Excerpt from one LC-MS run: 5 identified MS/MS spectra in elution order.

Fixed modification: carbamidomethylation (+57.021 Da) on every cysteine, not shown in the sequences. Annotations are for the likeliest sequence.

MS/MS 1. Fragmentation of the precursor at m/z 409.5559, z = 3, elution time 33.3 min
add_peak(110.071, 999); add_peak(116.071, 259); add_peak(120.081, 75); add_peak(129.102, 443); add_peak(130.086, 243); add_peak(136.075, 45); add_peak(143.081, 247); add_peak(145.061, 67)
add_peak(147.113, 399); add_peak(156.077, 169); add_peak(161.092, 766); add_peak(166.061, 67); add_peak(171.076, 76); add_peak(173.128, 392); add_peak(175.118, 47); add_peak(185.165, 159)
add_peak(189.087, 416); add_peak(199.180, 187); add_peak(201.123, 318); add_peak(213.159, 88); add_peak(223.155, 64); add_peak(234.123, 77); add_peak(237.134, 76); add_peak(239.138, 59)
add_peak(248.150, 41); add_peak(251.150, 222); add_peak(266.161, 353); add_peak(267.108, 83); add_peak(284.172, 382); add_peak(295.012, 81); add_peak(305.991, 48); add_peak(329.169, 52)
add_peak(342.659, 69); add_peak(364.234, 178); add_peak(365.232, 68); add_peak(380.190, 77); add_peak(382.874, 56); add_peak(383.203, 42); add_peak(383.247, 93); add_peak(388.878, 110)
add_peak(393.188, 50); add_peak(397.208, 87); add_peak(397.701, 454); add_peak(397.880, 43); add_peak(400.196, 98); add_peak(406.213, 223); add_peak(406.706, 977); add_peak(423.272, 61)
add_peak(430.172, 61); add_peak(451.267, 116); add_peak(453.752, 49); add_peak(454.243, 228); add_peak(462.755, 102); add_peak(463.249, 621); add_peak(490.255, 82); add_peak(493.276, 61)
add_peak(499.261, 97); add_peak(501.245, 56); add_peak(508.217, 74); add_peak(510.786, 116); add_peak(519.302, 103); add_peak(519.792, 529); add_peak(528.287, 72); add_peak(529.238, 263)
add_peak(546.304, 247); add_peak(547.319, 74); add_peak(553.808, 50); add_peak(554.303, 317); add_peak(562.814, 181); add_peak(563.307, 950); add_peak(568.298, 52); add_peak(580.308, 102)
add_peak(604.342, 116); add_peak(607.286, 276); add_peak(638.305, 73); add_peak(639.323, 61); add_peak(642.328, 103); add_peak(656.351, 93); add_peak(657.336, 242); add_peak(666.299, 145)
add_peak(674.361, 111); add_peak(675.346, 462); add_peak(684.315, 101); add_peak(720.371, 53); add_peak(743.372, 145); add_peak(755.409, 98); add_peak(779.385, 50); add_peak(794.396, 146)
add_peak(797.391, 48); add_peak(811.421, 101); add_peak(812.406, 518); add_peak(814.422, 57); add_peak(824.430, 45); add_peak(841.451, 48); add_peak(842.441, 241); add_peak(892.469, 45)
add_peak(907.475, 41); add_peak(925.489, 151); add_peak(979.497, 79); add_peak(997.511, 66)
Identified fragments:
m/z 147.113: y1 +K
m/z 284.172: y2 +H
m/z 546.304: y4 +YV
m/z 675.346: y5 +Q[Deamidated]
m/z 812.406: y6 +H
m/z 406.706: y6^2+
m/z 925.489: y7 +L
m/z 463.249: y7^2+
m/z 519.792: y8^2+ +L
m/z 563.307: y9^2+ +S
m/z 189.087: b2 +TS
m/z 129.102: y1-H2O
m/z 130.086: y1-NH3
m/z 266.161: y2-H2O
m/z 365.232: y3-H2O
m/z 554.303: y9-H2O^2+
m/z 171.076: b2-H2O
m/z 161.092: a2
m/z 173.128: int. SL-CO
m/z 201.123: int. SL
m/z 223.155: int. LH-CO
m/z 237.134: int. VH
m/z 251.150: int. LH
m/z 267.108: int. HQ[Deamidated]
m/z 364.234: int. LLH
m/z 380.190: int. LHQ[Deamidated]
m/z 400.196: int. YVH
m/z 430.172: int. HQ[Deamidated]Y
m/z 451.267: int. SLLH
m/z 493.276: int. LLHQ[Deamidated]
m/z 529.238: int. HQ[Deamidated]YV
m/z 110.071: imm(H)
m/z 136.075: imm(Y)
Peptide call: TSLLHQ[Deamidated]YVHK
Confidence: 0.99
Source protein: Ras-related protein Rab-7b (RAB7B, Q96AH8)
Position in protein: 22-31

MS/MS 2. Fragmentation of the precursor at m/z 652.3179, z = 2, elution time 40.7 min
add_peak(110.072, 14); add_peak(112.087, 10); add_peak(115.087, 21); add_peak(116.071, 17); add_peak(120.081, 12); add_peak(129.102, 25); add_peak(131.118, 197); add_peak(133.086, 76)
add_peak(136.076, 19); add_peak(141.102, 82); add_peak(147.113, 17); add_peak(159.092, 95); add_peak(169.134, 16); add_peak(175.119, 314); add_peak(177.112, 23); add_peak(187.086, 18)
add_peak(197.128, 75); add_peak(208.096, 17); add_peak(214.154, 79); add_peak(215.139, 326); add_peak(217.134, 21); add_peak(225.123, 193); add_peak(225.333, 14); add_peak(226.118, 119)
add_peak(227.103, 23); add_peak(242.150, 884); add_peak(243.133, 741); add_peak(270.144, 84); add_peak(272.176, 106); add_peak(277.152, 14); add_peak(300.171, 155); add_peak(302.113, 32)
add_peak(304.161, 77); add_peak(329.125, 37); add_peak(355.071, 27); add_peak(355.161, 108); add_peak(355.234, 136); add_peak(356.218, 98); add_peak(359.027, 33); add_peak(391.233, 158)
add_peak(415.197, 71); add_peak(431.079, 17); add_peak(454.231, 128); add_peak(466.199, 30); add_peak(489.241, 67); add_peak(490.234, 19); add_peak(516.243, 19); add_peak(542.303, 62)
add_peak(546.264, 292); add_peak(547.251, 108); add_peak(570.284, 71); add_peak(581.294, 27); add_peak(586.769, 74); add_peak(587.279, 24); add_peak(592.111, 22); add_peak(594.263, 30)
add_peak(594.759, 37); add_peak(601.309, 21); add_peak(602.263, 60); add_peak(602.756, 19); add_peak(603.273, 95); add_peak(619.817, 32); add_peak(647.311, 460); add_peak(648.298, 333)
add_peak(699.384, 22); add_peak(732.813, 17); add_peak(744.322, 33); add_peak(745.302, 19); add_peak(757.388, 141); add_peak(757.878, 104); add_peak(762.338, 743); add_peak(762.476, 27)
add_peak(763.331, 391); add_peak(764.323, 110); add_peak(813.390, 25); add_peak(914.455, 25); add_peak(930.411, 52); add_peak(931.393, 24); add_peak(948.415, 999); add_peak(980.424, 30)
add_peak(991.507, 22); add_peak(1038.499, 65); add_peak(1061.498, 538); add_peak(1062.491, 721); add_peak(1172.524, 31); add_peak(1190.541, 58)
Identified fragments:
m/z 175.119: y1 +R
m/z 304.161: y2 +E
m/z 489.241: y4 +GQ
m/z 546.264: y5 +G
m/z 647.311: y6 +T
m/z 762.338: y7 +D
m/z 948.415: y8 +W
m/z 1061.498: y9 +I
m/z 1190.541: y10 +Q[Deamidated]
m/z 243.133: b2 +LQ[Deamidated]
m/z 356.218: b3 +I
m/z 542.303: b4 +W
m/z 415.197: y3-NH3
m/z 744.322: y7-H2O
m/z 930.411: y8-H2O
m/z 931.393: y8-NH3
m/z 466.199: y8-NH3^2+
m/z 1172.524: y10-H2O
m/z 586.769: y10-H2O^2+
m/z 225.123: b2-H2O
m/z 215.139: a2
m/z 272.176: int. IW-CO
m/z 300.171: int. IW
m/z 302.113: int. WD
m/z 516.243: int. IWDT
m/z 112.087: imm(R-NH3)
m/z 159.092: imm(W)
Peptide call: LQ[Deamidated]IWDTGGQER
Confidence: 0.98
Source protein: Ras-related protein Rab-7b (RAB7B, Q96AH8)
Position in protein: 59-69

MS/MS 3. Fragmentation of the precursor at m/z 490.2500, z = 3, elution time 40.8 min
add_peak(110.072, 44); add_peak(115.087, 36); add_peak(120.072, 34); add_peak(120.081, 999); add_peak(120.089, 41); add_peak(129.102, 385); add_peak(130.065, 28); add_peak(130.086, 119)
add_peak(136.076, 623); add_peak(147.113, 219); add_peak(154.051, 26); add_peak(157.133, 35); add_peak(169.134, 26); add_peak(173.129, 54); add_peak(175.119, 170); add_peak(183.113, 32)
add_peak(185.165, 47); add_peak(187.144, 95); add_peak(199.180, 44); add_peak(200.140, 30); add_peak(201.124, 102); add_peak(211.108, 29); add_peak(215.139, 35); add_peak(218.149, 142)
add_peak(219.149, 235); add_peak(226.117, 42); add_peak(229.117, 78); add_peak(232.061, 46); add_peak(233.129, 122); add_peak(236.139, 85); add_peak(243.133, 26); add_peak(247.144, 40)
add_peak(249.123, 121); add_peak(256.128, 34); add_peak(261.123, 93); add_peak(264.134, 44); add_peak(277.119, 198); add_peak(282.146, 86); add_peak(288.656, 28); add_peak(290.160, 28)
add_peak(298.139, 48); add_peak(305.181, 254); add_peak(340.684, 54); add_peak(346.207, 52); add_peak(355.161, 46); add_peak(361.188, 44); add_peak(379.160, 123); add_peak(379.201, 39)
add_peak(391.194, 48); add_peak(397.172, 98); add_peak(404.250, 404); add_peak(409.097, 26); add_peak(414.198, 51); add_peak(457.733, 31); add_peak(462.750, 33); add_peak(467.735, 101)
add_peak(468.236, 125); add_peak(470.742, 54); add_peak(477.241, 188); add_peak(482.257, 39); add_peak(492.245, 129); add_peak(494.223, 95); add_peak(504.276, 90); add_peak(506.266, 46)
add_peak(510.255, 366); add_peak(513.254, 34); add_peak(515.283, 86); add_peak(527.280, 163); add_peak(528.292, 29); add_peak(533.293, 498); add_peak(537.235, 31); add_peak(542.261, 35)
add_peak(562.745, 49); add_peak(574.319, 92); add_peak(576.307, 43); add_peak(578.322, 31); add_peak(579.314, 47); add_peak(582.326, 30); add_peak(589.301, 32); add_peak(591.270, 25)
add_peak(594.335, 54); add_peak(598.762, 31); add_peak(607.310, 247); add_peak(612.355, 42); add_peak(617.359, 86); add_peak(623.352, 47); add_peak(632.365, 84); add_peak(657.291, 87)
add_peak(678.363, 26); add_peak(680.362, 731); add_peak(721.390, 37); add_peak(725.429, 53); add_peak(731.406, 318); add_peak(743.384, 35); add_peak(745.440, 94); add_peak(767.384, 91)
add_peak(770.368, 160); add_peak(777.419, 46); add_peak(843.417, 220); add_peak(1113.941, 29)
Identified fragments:
m/z 147.113: y1 +K
m/z 218.149: y2 +A
m/z 305.181: y3 +S
m/z 404.250: y4 +V
m/z 533.293: y5 +E
m/z 680.362: y6 +F
m/z 340.684: y6^2+
m/z 843.417: y7 +Y
m/z 470.742: y8^2+ +P
m/z 527.280: y9^2+ +I
m/z 129.102: y1-H2O
m/z 130.086: y1-NH3
m/z 200.140: y2-H2O
m/z 201.124: y2-NH3
m/z 515.283: y5-H2O
m/z 256.128: b4-H2O^2+
m/z 229.117: int. DI
m/z 233.129: int. PY-CO
m/z 249.123: int. FE-CO
m/z 261.123: int. PY
m/z 277.119: int. FE
m/z 537.235: int. PYFE
m/z 120.081: imm(F)
m/z 136.076: imm(Y)
Peptide call: [Carbamyl]-EKDIPYFEVSAK
Confidence: 0.98
Source protein: Ras-related protein Rab-7b (RAB7B, Q96AH8)
Position in protein: 144-155

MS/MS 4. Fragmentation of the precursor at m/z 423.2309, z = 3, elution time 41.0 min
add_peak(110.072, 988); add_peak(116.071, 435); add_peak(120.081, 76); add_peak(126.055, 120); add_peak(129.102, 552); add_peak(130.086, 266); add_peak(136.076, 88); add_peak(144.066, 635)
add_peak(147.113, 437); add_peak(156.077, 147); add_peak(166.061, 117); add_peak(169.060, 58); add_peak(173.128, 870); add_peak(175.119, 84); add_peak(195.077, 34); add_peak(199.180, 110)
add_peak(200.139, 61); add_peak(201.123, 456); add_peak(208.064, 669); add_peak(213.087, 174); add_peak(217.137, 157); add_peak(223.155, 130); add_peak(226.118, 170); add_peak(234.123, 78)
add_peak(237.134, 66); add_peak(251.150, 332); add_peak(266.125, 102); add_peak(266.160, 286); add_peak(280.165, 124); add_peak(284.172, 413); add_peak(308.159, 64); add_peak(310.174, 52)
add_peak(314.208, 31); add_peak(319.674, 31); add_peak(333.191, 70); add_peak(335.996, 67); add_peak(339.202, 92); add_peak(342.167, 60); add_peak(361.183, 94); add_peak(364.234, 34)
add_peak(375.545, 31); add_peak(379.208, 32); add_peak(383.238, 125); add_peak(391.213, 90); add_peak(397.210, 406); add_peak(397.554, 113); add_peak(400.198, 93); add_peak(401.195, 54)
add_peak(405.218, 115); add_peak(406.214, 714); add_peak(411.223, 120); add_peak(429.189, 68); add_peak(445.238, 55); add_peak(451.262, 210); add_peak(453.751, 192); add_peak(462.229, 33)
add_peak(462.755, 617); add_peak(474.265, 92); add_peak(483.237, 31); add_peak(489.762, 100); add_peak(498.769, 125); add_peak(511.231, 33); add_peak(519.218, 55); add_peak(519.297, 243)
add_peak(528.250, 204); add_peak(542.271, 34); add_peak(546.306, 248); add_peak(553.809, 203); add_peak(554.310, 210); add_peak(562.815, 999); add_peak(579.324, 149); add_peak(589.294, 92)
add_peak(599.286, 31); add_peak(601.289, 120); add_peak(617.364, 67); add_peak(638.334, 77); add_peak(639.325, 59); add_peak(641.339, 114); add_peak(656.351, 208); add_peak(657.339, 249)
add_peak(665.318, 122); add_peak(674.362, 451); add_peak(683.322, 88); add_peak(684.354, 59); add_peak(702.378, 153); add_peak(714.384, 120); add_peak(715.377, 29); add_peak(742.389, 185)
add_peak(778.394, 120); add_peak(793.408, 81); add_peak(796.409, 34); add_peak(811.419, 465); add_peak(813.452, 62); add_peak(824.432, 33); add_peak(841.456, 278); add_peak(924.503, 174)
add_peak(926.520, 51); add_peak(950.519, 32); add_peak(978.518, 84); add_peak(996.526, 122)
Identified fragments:
m/z 147.113: y1 +K
m/z 284.172: y2 +H
m/z 383.238: y3 +V
m/z 546.306: y4 +Y
m/z 674.362: y5 +Q
m/z 811.419: y6 +H
m/z 406.214: y6^2+
m/z 924.503: y7 +L
m/z 462.755: y7^2+
m/z 519.297: y8^2+ +L
m/z 562.815: y9^2+ +S
m/z 375.545: y9^3+
m/z 144.066: b1 +[Acetyl]-T
m/z 129.102: y1-H2O
m/z 130.086: y1-NH3
m/z 266.160: y2-H2O
m/z 657.339: y5-NH3
m/z 553.809: y9-H2O^2+
m/z 213.087: b2-H2O
m/z 116.071: a1
m/z 173.128: int. SL-CO
m/z 201.123: int. SL
m/z 223.155: int. LH-CO
m/z 237.134: int. VH
m/z 251.150: int. LH
m/z 266.125: int. HQ
m/z 314.208: int. SLL
m/z 364.234: int. LLH
m/z 379.208: int. LHQ
m/z 400.198: int. YVH
m/z 429.189: int. HQY
m/z 451.262: int. SLLH
m/z 542.271: int. LHQY
m/z 110.072: imm(H)
m/z 136.076: imm(Y)
m/z 554.310: y9-H2O^2+ 13C
Peptide call: [Acetyl]-TSLLHQYVHK
Confidence: 0.99
Source protein: Ras-related protein Rab-7b (RAB7B, Q96AH8)
Position in protein: 22-31

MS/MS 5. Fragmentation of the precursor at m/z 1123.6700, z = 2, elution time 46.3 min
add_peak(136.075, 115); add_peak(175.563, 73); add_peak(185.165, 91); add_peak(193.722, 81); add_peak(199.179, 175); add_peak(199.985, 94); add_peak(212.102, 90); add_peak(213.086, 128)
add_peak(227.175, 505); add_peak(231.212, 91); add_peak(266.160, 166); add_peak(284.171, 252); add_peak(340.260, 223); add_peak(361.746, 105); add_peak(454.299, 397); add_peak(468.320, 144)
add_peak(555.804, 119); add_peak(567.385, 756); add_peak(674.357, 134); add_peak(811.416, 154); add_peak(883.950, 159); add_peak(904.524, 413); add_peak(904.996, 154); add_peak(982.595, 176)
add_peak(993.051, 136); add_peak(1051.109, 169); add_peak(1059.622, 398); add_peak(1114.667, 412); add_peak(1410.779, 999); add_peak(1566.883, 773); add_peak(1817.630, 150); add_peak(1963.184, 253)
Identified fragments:
m/z 284.171: y2 +HK
m/z 674.357: y5 +QYV
m/z 811.416: y6 +H
m/z 1410.779: y12
m/z 1566.883: y14 +GV
m/z 904.524: y17^2+ +GAI
m/z 227.175: b2 +LI
m/z 340.260: b3 +I
m/z 567.385: b6 +VGA
m/z 1963.184: b19
m/z 266.160: y2-H2O
m/z 199.179: a2
m/z 1114.667: precursor-H2O^2+
m/z 136.075: imm(Y)
Peptide call: LIIVGAIGVGKTSLLHQYVHK
Confidence: 0.90
Source protein: Ras-related protein Rab-7b (RAB7B, Q96AH8)
Position in protein: 11-31

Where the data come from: The sample was obtained from Homo sapiens. Cleaved with trypsin. Fragmentation: HCD.